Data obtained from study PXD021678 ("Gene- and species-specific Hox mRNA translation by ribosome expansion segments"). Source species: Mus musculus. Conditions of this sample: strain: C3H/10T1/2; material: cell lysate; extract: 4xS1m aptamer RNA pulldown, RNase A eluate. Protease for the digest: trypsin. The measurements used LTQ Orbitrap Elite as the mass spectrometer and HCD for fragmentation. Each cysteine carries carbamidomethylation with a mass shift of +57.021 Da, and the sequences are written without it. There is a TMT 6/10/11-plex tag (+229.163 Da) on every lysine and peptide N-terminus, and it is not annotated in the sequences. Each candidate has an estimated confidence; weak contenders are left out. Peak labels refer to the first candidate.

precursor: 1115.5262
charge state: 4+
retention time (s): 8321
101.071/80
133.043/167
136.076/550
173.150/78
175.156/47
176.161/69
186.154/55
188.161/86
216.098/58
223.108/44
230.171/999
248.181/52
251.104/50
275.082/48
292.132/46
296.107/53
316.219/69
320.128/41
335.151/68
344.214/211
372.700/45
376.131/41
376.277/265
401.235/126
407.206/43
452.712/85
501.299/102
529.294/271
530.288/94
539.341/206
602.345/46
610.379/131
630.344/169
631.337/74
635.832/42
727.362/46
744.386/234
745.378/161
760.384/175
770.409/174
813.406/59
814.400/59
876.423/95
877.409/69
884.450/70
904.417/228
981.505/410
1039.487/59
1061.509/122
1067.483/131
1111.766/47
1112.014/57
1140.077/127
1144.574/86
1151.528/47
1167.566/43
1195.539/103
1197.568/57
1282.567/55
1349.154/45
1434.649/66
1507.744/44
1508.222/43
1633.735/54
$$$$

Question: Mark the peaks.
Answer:
tag ion 230.17
imm(Y) 136.08
y6 981.51
b3 529.29
y1 376.28
b5 744.39
b6 904.42
b1 344.21
y2 539.34
y15³⁺ 760.38
y4 770.41
b4 630.34
imm(C(cam)) 133.04
y3 610.38
b7 1067.48
y15²⁺ 1140.08
b2 401.24
b8 1195.54
a3 501.30
a6 876.42
y9³⁺ 530.29
y7 1144.57
imm(Q) 101.07
y5 884.45
a1 316.22
a7 1039.49
int TN 216.10
b9 1282.57
int SY 251.10
int NC 275.08
a4 602.35
int YQ 292.13
b5-NH3 727.36
y22²⁺ 1507.74
int SY-CO 223.11
int TNC 376.13
int STM 320.13

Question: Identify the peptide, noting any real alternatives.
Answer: NGQTNCYQSYSTMSITDCRETGSSKYPNCAYK (very strong, 99%)

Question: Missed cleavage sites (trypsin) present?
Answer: The enzyme failed to cut after R19 and K25, giving a count of 2.

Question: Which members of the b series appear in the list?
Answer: b1, b2, b3, b4, b5, b6, b7, b8 and b9.